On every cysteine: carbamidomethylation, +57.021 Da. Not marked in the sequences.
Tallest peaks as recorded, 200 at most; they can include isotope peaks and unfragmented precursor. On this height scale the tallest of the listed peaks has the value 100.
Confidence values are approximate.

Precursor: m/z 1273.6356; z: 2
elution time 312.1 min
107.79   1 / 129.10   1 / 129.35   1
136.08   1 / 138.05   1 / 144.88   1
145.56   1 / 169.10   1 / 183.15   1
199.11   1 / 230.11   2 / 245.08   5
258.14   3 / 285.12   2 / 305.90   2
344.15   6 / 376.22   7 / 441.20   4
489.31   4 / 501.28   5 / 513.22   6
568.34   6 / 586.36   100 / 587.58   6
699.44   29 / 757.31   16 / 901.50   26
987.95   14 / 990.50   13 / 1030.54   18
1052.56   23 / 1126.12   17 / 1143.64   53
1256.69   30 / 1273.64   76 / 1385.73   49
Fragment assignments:
ion	m/z
y3 +TQK	376.22
y4 +L	489.31
y5 +P	586.36
y6 +L	699.44
y8 +SD	901.50
y9 +E	1030.54
y10 +L	1143.64
y11 +L	1256.69
y12 +E	1385.73
b2 +DE	245.08
b3 +V	344.15
y1-H2O	129.10
y2-NH3	258.14
y5-H2O	568.34
b7-H2O	757.31
precursor 2+	1273.64
internal-TQ	230.11
Call: DEVSNTEWSLELLESDLPLTQK
P(correct): 99%
Modifications: none
Theoretical neutral mass: 2545.2435 Da
Bonds covered: 11 of 21
Protein match: SAG-related sequence SRS16A (TGRH88_006910, A0A7J6KCP2)
Location: 169-190
Organism: Toxoplasma gondii
Observed mass: 2545.257 Da

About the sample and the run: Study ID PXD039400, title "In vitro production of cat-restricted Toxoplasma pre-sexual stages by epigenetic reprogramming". Organisms in this study: Homo sapiens and Toxoplasma gondii RH. Infected human fibroblasts were lysed in cell lysis buffer. Proteins were stacked on a NuPAGE gel and digested in-gel with trypsin. NanoLC-MS/MS used a 200 cm µPAC column, a 360-min gradient and a Q Exactive HF. Recorded for this sample: strain: RH AP2XII-1 mAID / AP2XI-2 mAID; material: infected human foreskin fibroblast cells; genotype: AP2XII-1 and AP2XI-2 conditional double knockdown (auxin-inducible degron); treatment: indole-3-acetic acid (AP2 depletion); time: 48 h; medium: DMEM with 10% fetal bovine serum. Proteins were digested with trypsin. MS instrument: Q Exactive HF.